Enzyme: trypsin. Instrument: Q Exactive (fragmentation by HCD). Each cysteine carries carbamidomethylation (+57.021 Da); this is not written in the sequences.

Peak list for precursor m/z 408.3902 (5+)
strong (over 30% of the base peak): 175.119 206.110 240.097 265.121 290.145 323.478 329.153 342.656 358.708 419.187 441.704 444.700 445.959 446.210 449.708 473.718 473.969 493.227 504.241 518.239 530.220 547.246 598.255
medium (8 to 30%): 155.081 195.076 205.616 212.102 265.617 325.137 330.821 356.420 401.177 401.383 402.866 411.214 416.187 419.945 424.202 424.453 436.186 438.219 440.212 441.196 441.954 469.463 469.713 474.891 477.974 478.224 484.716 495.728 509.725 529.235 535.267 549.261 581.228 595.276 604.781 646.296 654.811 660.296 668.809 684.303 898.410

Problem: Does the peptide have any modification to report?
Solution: No modifications to list.

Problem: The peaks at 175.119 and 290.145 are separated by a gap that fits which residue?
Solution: The step is 115.026; aspartate (D) has residue mass 115.027 and matches it.

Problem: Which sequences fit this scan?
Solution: EQSRDGSRHPGFHQEDR, 99%

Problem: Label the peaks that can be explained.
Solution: 155.08 (internal PG), 175.12 (y(1)), 240.10 (b(2)-H2O), 265.12 (y(4)-H2O++), 290.15 (y(2)), 329.15 (y(8)+++), 342.66 (y(5)++), 401.18 (y(3)-H2O), 416.19 (y(6)++), 419.19 (y(3)), 436.19 (y(7)-NH3++), 438.22 (internal GSRH), 444.70 (y(7)++), 449.71 (b(8)-H2O++), 474.89 (y(12)+++), 484.72 (y(8)-NH3++), 493.23 (y(8)++), 518.24 (b(9)-H2O++), 529.24 (y(4)-H2O), 530.22 (y(4)-NH3), 547.25 (y(4)), 595.28 (b(11)-H2O++), 598.26 (b(5)-H2O), 668.81 (b(12)-H2O++), 684.30 (y(5)), 898.41 (b(8)-H2O)

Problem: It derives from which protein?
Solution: Filaggrin (FLG, P20930), residues 1300 to 1316.

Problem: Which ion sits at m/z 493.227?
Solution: The annotation at m/z 493.227 is y(8)++, which stands for the last 8 residues (PGFHQEDR), charge 2+.

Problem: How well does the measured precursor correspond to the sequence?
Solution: The m/z calculates to 408.3905, so the error is -0.7 ppm.